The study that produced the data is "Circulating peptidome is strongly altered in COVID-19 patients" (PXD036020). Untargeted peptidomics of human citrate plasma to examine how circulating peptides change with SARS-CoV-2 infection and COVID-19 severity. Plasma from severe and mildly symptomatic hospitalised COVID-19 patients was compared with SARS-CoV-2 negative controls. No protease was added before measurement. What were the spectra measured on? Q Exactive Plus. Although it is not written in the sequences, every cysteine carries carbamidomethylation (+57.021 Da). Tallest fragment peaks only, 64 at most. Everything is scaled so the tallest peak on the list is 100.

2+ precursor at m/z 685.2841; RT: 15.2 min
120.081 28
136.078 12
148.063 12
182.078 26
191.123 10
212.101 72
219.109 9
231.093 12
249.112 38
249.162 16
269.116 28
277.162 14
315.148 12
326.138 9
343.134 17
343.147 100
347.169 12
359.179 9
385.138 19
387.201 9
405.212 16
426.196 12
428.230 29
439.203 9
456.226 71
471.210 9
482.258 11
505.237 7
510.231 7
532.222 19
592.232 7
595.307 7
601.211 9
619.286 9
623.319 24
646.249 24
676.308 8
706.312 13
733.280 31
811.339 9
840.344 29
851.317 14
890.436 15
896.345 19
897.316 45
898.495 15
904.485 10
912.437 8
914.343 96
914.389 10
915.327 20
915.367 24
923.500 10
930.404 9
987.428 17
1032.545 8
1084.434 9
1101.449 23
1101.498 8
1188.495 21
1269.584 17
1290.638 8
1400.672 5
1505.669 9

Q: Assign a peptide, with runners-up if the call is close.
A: PNMIPDGDFNSY, probability 99%

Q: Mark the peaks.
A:
120.081	immonium F
136.078	immonium Y
182.078	y1+
212.101	b2+
269.116	y2+
315.148	a3+
343.147	b3+
428.230	a4+
439.203	b4-NH3+
456.226	b4+
840.344	b8+
896.345	y8-H2O+
897.316	y8-NH3+
914.343	y8+
987.428	b9+
1084.434	b10-NH3+
1101.449	b10+
1188.495	b11+

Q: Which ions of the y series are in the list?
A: y1, y2 and y8.

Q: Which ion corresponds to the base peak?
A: The peak at m/z 343.147 is assigned to b3+, which represents the first 3 residues (PNM), charge 1+.

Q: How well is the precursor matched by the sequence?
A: Taking 685.2901 as the calculated m/z, the error equals -8.7 ppm.